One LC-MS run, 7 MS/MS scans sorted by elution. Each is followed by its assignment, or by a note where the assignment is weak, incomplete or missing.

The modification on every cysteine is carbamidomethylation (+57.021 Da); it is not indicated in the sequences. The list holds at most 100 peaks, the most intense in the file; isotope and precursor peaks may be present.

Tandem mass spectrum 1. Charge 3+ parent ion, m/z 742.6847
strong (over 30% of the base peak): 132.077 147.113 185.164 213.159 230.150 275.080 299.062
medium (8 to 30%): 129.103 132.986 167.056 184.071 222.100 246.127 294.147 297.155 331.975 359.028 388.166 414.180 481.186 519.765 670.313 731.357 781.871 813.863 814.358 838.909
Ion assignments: 147.113 y1 +K; 294.147 y2 +M[Oxidation]; 519.765 y9^2; 670.313 y12^2 +GED; 813.863 y15^2 +TGE; 213.159 b2 +LV; 129.103 y1-18; 230.150 y2-64; 781.871 y15-64^2; 185.164 a2; 388.166 internal NCL; 814.358 y15^2 isotope
Rank 1: LVNCLTGEGEDTRLSASEM[Oxidation]K, 90%
Precursor mass error: +0.8 ppm
Precursor neutral mass: 2225.032 Da

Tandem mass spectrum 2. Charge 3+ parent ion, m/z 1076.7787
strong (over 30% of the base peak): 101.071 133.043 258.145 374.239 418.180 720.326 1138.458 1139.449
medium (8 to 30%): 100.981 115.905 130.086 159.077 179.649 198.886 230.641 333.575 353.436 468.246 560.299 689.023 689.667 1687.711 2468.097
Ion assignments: 374.239 y3 +NLK; 560.299 y5 +AD; 720.326 y6 +C; 1138.458 y10; 159.077 b2 +TG; 258.145 b3 +V; 418.180 b4 +C; 130.086 y1-17; 468.246 internal PELQ; 101.071 imm Q; 133.043 imm C(cam)
Rank 1: TGVCPELQADQNCTQECVSDSECADNLK, 90%
Precursor mass error: +1.0 ppm
Precursor neutral mass: 3227.314 Da

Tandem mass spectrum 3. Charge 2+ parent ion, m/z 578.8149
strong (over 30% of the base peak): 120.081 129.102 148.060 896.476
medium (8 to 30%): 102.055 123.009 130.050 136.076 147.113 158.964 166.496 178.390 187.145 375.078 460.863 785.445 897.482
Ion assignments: 147.113 y1 +K; 785.445 y7; 896.476 b8; 129.102 y1-18; 102.055 a1; 897.482 b8 isotope
Rank 1: EELLPKEGNK, 90%
Precursor mass error: +1.5 ppm
Precursor neutral mass: 1155.615 Da

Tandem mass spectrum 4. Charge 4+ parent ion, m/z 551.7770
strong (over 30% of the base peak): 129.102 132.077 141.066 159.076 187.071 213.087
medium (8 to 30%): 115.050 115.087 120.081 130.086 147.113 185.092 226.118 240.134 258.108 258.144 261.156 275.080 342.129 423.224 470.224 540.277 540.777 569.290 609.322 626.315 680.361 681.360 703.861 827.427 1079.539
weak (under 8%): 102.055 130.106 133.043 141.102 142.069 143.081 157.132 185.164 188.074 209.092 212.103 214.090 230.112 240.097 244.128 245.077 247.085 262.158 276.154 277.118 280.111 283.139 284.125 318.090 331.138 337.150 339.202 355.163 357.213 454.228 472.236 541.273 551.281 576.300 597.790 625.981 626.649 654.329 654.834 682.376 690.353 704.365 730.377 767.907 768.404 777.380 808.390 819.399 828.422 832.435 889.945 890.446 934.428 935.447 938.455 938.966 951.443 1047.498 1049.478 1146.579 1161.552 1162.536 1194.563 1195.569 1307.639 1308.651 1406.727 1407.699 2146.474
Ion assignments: 147.113 y1 +K; 261.156 y2 +N; 1079.539 y9; 540.277 y9^2; 1194.563 y10 +D; 597.790 y10^2; 1307.639 y11 +L; 654.329 y11^2; 1406.727 y12 +V; 703.861 y12^2; 767.907 y13^2 +K; 832.435 y14^2 +E; 889.945 y15^2 +D; 625.981 y16^3 +P; 187.071 b2 +AD; 258.108 b3 +A; 129.102 y1-18; 130.086 y1-17; 244.128 y2-17; 240.097 b3-18; 159.076 a2; 230.112 a3; 240.134 internal AAP; 284.125 internal APD; 339.202 internal EKV-18; 342.129 internal PDE; 355.163 internal DAAP; 357.213 internal EKV; 470.224 internal PDEK; 472.236 internal DEKV; 569.290 internal PDEKV; 682.376 internal PDEKVL; 102.055 imm E; 120.081 imm F; 130.106 y1-18 isotope; 188.074 b2 isotope; 262.158 y2 isotope; 540.777 y9^2 isotope; 626.315 y16^3 isotope; 626.649 y16^3 2nd isotope; 654.834 y11^2 isotope; 704.365 y12^2 isotope; 768.404 y13^2 isotope; 890.446 y15^2 isotope; 1195.569 y10 isotope; 1308.651 y11 isotope
Rank 1: ADAAPDEKVLDSGFREIENK, 99%
Precursor mass error: +1.5 ppm
Precursor neutral mass: 2203.079 Da

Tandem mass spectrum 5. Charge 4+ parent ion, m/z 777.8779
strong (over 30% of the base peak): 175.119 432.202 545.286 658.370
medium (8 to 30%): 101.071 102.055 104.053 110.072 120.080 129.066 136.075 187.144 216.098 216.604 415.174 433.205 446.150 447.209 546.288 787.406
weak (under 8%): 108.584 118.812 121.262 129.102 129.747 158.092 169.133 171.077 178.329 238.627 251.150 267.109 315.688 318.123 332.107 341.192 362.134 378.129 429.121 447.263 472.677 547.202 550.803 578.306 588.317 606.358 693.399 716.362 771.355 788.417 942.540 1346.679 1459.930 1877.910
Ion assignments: 175.119 y1 +R; 432.202 y3 +PC; 216.604 y3^2; 545.286 y4 +I; 658.370 y5 +I; 787.406 y6 +E; 216.098 b2 +TN; 446.150 b4 +DD; 547.202 b5 +T; 158.092 y1-17; 318.123 y2-17; 415.174 y3-17; 429.121 b4-17; 251.150 internal LH; 267.109 internal HE; 332.107 internal DDT; 378.129 internal DFD; 101.071 imm Q; 102.055 imm E; 110.072 imm H; 120.080 imm F; 136.075 imm Y; 433.205 y3 isotope; 546.288 y4 isotope
Rank 1: TNDDTIDFDYTVLLHELSTQEIIPCR, 90%
Precursor mass error: +2.2 ppm
Precursor neutral mass: 3107.482 Da

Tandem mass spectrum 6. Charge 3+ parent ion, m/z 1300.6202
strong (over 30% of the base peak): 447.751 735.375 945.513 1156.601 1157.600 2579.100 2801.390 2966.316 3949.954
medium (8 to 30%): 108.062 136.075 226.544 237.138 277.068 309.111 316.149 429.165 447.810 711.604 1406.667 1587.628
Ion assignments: 735.375 y7; 945.513 y9 +PL; 1156.601 y11 +PN; 316.149 b3 +DSL; 108.062 y2-17^2; 429.165 internal PESD; 136.075 imm Y; 1157.600 y11 isotope
Rank 1: DSLYFTDNGQIIFPESDYQIFSYPNPLPTGFTGR, 60%
Precursor neutral mass: 3898.839 Da

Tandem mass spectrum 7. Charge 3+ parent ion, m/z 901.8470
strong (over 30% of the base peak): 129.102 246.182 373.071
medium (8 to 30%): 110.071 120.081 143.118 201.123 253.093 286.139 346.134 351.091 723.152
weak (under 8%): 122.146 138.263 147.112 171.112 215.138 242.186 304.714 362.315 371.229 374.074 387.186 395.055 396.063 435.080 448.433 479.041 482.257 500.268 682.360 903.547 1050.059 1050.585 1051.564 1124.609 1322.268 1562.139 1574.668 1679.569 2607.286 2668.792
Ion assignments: 246.182 y2 +KV; 903.547 y8; 171.112 b2 +GL; 286.139 b3 +D; 500.268 b5 +IT; 1050.059 b19^2; 482.257 b5-18; 143.118 a2; 110.071 imm H; 120.081 imm F
Rank 1: GLDITLVHDIVNM[Oxidation]LIHGLQFVIKV, 60%
Precursor neutral mass: 2702.519 Da

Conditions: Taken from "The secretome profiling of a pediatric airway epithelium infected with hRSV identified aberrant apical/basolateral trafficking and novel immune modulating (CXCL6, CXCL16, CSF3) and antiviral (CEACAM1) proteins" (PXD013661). Source species: Homo sapiens. TCA/acetone precipitation, RapiGest, reduction/alkylation, trypsin digestion, C18 stage-tip desalting; nanoLC (C18, 90 min gradient) on Q Exactive, data-dependent HCD, label-free. The sample: material: well-differentiated pediatric bronchial epithelial cell culture secretome; time: 96 hours post-infection. Cleavage enzyme: trypsin. Spectra were acquired by HCD fragmentation; the instrument was Q Exactive.